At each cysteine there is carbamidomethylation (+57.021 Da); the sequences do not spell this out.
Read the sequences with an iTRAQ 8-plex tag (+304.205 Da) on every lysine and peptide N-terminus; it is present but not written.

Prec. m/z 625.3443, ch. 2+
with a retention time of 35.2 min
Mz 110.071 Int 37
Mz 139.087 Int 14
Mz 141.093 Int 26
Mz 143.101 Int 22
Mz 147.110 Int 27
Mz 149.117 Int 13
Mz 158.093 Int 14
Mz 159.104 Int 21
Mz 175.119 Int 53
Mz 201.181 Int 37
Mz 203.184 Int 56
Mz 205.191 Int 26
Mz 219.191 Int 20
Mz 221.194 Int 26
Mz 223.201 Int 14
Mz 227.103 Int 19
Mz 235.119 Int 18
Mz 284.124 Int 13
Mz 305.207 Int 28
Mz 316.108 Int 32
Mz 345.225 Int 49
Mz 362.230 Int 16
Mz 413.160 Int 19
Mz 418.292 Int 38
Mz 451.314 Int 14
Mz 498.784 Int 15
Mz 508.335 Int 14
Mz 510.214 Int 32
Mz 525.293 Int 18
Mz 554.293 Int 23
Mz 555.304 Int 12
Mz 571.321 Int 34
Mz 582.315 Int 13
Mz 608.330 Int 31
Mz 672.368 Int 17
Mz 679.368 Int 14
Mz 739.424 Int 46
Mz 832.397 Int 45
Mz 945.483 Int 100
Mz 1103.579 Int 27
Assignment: LCTPEGIR (0.99)
Modified residues: only the fixed ones; Elemental formula: C46[13C]7H92N15[15N]O16S; Theoretical neutral mass: 1248.6803 Da; Mass error: -5.0 ppm; Backbone bonds with an ion: 5 of 7; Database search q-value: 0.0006; Precursor neutral mass: 1248.674 Da; Cleavage: one end was not made by the enzyme; Order not shown by the fragments: P4-E5, G6-I7
Annotation: 158.09 -> y(1)-NH3; 175.12 -> y(1); 284.12 -> internal PEG; 345.23 -> y(3); 554.29 -> y(5)-NH3; 571.32 -> y(5); 672.37 -> y(6); 832.40 -> y(7)

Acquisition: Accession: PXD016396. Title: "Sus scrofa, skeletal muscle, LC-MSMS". Material from Sus scrofa domesticus was analysed. Weaned piglets were fed a control diet (1.31% lysine), a lysine-deficient diet (0.83%), or a lysine-deficient diet followed by rescue with the control level, to test whether satellite cells and the mTORC1 pathway mediate lysine-driven muscle growth. Longissimus dorsi muscle from day 28 was analysed by 8-plex iTRAQ proteomics, with the three diet groups multiplexed in each run. Conditions of this sample: run type: fraction series; strain: Duroc x Landrace x Large White crossbred; material: longissimus dorsi skeletal muscle; multiplexed diets: control (1.31% lysine), lysine deficiency (0.83% lysine), lysine rescue, pooled reference; fraction: 14. Digested with trypsin. Acquisition: HCD on Orbitrap Fusion.